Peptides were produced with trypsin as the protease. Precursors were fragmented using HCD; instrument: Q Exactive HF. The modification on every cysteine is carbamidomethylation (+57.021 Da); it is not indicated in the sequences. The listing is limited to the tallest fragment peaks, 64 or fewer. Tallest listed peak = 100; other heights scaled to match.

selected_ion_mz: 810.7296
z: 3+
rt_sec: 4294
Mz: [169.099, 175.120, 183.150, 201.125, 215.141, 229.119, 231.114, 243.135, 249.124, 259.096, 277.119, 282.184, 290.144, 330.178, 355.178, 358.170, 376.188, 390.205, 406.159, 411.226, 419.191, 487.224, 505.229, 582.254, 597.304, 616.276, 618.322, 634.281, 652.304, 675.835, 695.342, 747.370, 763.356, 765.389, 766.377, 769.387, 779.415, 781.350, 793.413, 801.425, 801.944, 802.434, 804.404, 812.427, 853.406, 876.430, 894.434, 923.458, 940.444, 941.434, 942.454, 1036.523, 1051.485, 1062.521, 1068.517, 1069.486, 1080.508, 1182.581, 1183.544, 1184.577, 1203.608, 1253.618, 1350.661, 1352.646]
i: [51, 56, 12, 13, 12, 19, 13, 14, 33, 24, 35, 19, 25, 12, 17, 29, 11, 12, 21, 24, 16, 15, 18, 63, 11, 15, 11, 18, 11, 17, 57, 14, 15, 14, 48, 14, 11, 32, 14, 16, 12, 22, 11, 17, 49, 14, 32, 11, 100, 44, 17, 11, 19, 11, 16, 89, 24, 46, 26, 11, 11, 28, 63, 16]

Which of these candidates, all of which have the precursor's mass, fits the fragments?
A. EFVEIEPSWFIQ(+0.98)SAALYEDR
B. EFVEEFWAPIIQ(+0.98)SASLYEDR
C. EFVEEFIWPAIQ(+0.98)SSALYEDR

C fits best. Ion matches (b and y): 11 for A, 14 for B and 20 for C.

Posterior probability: 99%
Assigned peaks:
169.099  int. PA
175.120  y_1
201.125  int. VE-CO
215.141  int. IQ(+0.98)-CO
229.119  int. VE
243.135  int. IQ(+0.98)
249.124  a_2
259.096  int. EE
277.119  b_2
282.184  int. PAI
290.144  y_2
355.178  int. WPA
376.188  b_3
390.205  int. EFI
411.226  int. PAIQ(+0.98)
419.191  y_3
487.224  b_4-H2O
505.229  b_4
582.254  y_4
616.276  b_5-H2O
634.281  b_5
675.835  y_12++
695.342  y_5
766.377  y_6
781.350  b_6
853.406  y_7
876.430  b_7-H2O
894.434  b_7
940.444  y_8
1051.485  y_9-H2O
1068.517  y_18-H2O++
1069.486  y_9
1080.508  b_8
1182.581  y_10
1253.618  y_11
1350.661  y_12